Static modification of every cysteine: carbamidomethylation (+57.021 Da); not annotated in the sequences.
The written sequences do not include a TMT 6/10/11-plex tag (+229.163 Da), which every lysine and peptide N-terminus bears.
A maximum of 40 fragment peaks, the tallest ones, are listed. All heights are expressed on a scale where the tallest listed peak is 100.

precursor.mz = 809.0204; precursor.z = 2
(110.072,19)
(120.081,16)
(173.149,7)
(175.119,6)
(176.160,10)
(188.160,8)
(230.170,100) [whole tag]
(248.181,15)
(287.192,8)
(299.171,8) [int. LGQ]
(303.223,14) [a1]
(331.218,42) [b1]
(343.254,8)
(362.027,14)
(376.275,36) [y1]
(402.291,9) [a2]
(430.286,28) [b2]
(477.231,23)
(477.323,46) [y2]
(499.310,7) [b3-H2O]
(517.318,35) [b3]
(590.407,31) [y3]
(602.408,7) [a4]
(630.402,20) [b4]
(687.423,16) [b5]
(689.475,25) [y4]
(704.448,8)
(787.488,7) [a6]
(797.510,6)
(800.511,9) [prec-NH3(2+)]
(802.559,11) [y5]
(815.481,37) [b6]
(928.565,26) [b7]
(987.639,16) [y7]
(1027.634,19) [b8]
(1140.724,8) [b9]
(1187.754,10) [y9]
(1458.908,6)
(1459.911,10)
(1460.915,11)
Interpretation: TVSLGQIVITK
Match probability: 99%
Molecular formula: C68[13C]8H135N15[15N]2O20
Calculated monoisotopic mass: 1616.0278 Da
Error: -1.0 ppm
Intensity explained: 76%
Backbone bonds with an ion: 10 of 10
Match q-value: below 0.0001
Taxon: Mus musculus

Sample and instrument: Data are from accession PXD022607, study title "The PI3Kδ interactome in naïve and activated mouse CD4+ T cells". Taxonomy: Mus musculus. Recorded for this sample: material: CD4+ T cell blasts; extract: streptavidin affinity purification; mixed: p110δ-AviTag vs control pull-down, unstimulated vs TCR-stimulated. Cleaved with trypsin. Spectra were recorded on Q Exactive Plus using HCD fragmentation.